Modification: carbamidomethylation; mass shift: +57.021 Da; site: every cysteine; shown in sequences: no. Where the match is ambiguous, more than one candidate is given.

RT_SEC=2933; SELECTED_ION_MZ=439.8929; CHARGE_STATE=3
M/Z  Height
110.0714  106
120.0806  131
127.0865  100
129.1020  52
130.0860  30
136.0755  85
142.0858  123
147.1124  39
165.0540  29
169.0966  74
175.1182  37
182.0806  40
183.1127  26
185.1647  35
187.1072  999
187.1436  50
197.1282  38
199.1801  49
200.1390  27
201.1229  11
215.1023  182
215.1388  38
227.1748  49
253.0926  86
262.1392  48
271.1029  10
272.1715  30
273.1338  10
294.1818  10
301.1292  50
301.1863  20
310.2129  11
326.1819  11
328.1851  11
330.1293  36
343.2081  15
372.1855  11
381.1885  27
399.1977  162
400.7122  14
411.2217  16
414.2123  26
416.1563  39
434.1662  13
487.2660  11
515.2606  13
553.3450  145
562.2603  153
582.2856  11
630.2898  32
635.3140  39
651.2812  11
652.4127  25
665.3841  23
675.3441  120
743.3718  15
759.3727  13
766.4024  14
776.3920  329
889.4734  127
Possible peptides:
1. DVDVITLYHDK (very high, 99%)
Modifications: none
Theoretical neutral mass: 1316.6612 Da
Explained intensity: 70%
Protein match: Store-operated calcium entry-associated regulatory factor (A0A3Q0KQE7)
Species: Schistosoma mansoni
What each peak is:
110.0714,imm(H)
129.1020,y1-H2O
130.0860,y1-NH3
136.0755,imm(Y)
147.1124,y1
187.1072,a2
187.1436,internal-IT-CO
197.1282,internal-IT-H2O
215.1023,b2
215.1388,internal-IT
253.0926,internal-HD
262.1392,y2
273.1338,internal-YH-CO
301.1292,internal-YH
328.1851,internal-DVI
330.1293,b3
381.1885,y3-H2O
399.1977,y3
414.2123,internal-LYH
416.1563,internal-YHD
515.2606,internal-TLYH
562.2603,y4
675.3441,y5
759.3727,y6-NH3
776.3920,y6
889.4734,y7

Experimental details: The sample analysed here came from Schistosoma mansoni. The digest was prepared with trypsin. Measurements were performed with Q Exactive HF as the instrument.